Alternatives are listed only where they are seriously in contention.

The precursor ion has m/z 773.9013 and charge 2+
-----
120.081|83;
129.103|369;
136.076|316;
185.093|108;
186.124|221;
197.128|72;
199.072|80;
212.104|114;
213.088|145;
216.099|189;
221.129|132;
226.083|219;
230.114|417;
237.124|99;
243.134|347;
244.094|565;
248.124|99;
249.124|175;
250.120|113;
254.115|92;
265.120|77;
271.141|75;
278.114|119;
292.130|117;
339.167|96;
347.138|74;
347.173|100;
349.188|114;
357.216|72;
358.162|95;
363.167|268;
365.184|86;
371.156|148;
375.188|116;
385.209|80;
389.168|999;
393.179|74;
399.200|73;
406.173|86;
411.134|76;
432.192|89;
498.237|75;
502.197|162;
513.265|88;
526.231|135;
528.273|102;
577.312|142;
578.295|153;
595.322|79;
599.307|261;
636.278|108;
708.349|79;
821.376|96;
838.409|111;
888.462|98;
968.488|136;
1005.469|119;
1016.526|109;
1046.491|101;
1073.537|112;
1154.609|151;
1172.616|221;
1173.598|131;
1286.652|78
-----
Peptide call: GATYGKPVNQGVNEL
How sure: almost certain, 99%
Formula: C67H107N19O23
Theoretical neutral mass: 1545.7787 Da
Error: +6.0 ppm
Backbone bonds with an ion: 9 of 14
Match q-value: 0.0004
Measured neutral mass: 1545.788 Da
Termini: one end was not made by the enzyme
Residues the ladder does not order: G1-T3, G5-K6, P7-N9
Peak assignments: 136.076 imm. Y, 212.104 b3-H2O, 230.114 b3, 243.134 y2-H2O, 271.141 internal-GVN, 349.188 internal-YGK, 358.162 y3-NH3, 365.184 a4, 375.188 y3, 393.179 b4, 399.200 internal-VNQG, 432.192 b5-H2O, 513.265 y5-H2O, 528.273 b11-H2O++, 578.295 b6, 595.322 internal-PVNQGV, 708.349 b14++, 888.462 b9, 1016.526 b10, 1073.537 b11, 1154.609 y11, 1172.616 b12, 1286.652 b13

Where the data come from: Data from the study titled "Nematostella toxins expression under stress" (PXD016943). Taxon: Nematostella vectensis. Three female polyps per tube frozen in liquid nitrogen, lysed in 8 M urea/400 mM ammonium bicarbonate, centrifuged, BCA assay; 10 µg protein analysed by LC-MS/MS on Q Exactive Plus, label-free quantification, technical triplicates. The sample: material: whole polyps (3 females pooled); strain: North Carolina population; treatment: control (20 °C, normal conditions). Protease for the digest: trypsin. Frag. method: HCD.